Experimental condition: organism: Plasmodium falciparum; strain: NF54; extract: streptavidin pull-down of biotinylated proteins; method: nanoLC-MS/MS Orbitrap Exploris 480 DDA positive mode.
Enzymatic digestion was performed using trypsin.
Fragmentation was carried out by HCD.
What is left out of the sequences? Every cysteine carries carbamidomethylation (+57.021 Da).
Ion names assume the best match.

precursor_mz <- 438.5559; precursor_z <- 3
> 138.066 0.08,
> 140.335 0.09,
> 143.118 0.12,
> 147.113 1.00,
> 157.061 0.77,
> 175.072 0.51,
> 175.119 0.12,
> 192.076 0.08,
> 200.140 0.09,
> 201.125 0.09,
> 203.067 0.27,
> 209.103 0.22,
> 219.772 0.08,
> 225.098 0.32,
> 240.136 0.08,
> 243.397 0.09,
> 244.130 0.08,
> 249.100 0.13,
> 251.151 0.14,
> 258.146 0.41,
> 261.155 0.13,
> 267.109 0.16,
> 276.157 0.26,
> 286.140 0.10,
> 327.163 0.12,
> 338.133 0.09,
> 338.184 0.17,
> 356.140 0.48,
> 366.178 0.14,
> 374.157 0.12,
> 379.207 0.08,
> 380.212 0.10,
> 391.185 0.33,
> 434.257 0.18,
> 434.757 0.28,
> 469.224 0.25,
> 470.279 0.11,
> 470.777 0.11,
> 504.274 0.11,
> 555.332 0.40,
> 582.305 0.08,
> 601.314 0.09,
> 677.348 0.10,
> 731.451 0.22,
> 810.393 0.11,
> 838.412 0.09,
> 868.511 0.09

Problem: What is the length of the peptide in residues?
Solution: Residue count: 11.

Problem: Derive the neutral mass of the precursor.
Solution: 1312.646 Da, where the mass equals 3 times (m/z − 1.00728).

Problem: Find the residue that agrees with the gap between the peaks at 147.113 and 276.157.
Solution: The residue mass of glutamate (E) is 129.043, which matches the gap of 129.044.

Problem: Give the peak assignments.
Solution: 147.113 -> y1 | 356.140 -> b3 | 258.146 -> y2-H2O | 391.185 -> y3 | 276.157 -> y2 | 469.224 -> b4 | 338.184 -> int SHI | 374.157 -> y3-NH3 | 810.393 -> b7 | 504.274 -> y4 | 338.133 -> b3-H2O | 582.305 -> b5

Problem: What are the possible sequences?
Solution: MSHIINNIDEK (very high)

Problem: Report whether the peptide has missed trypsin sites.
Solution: No, none.

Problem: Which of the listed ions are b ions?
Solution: b3, b4, b5 and b7.